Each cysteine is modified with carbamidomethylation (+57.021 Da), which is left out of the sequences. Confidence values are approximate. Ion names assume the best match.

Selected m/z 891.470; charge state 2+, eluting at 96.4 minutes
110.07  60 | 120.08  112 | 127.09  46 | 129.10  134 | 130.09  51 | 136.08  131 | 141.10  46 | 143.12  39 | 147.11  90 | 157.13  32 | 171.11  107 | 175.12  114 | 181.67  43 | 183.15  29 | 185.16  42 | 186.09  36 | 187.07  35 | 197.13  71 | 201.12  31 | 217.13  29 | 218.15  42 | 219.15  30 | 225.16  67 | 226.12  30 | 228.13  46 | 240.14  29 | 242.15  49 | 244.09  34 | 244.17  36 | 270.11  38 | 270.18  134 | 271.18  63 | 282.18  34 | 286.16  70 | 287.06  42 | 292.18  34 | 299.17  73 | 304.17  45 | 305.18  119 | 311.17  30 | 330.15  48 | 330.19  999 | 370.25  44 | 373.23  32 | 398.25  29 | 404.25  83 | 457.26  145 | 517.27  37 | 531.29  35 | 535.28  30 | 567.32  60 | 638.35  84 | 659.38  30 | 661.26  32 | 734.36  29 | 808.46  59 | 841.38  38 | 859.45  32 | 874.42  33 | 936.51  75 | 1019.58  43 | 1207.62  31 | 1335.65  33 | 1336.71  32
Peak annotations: {"y(1) +K": 147.11, "y(2) +A": 218.15, "y(3) +S": 305.18, "y(4) +V": 404.25, "y(5) +Y": 567.32, "y(6) +A": 638.35, "y(8) +GI": 808.46, "y(10) +GA": 936.51, "b(2) +IG": 171.11, "b(3) +V": 270.18, "y(1)-H2O": 129.10, "y(1)-NH3": 130.09, "y(2)-NH3": 201.12, "y(13)-CH4SO": 1207.62, "a(2)": 143.12, "internal-GAG": 186.09, "internal-LGA": 242.15, "internal-LGAG": 299.17, "immonium Y": 136.08}
First choice: IGVLGAGM[+15.9949]MGAGIAYVSAK [low]; alternatively IGVLGAGMM[+15.9949]GAGIAYVSAK [low]
Taxon: Mycobacterium tuberculosis; Measured neutral mass: 1780.925 Da

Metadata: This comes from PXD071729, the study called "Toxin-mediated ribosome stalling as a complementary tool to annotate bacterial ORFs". The sample was obtained from Mycobacterium tuberculosis H37Rv. Digestion: trypsin. Source instrument: Orbitrap Eclipse.